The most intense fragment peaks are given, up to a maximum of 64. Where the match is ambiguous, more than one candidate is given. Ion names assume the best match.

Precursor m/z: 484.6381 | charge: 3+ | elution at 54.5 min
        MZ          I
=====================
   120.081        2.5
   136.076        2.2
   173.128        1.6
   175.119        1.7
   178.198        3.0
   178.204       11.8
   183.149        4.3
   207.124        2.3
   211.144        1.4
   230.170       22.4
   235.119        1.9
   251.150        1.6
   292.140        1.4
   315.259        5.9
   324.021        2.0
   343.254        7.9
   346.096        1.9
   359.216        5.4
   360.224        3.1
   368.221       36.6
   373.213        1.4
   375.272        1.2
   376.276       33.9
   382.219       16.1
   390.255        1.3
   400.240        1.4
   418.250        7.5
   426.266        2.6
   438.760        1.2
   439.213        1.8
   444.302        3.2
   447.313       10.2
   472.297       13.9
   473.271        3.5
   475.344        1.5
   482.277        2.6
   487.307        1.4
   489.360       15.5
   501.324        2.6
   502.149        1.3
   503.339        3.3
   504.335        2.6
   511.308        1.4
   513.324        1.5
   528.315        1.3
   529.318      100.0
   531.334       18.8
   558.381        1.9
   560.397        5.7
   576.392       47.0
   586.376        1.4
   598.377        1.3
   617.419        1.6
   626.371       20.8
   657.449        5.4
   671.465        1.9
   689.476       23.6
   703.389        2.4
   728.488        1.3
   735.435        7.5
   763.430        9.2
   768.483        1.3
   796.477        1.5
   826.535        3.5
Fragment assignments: b3 = 529.318 | y3 = 576.392 | y1 = 376.276 | y4 = 689.476 | cleaved tag = 230.170 | b4 = 626.371 | b5²⁺ = 382.219 | y2 = 489.360 | b2 = 472.297 | b5 = 763.430 | b1 = 343.254 | a5 = 735.435 | a1 = 315.259 | b7-H2O²⁺ = 473.271 | y5 = 826.535 | a2 = 444.302 | b7²⁺ = 482.277 | a3 = 501.324 | int PH-CO = 207.124 | y3-H2O = 558.381 | int PH = 235.119 | y4-H2O = 671.465 | int HL = 251.150 | b3-H2O = 511.308 | b5-H2O²⁺ = 373.213 | int GPH = 292.140 | a4 = 598.377 | b6²⁺ = 438.760
Leading candidate: [TMT6plex]-LEGPHLSLK[TMT6plex]
Reliability: very strong, 99%
PTMs: a TMT 6/10/11-plex tag on the N-terminus and a TMT 6/10/11-plex tag on K9 | Chemical formula: C61[13C]8H116N14[15N]2O17 | Calculated mass: 1450.8913 Da | Mass error: +0.8 ppm | Bond coverage: 8 of 8 | Protein match: AHNAK nucleoprotein (Ahnak, E9Q616) | Measured neutral mass: 1450.892 Da | Residues whose order the peaks leave open: none

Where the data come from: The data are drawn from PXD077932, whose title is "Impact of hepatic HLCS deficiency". Species: Mus musculus. Experimental condition: run type: fraction series; material: liver; genotype: Hlcs floxed; time: 24 h fasted; tmt mix: eGFP-injected control and iCre-injected Hlcs liver knockout; fraction: 10. Cleaved with trypsin. Recorded with HCD fragmentation (instrument: Orbitrap Fusion Lumos).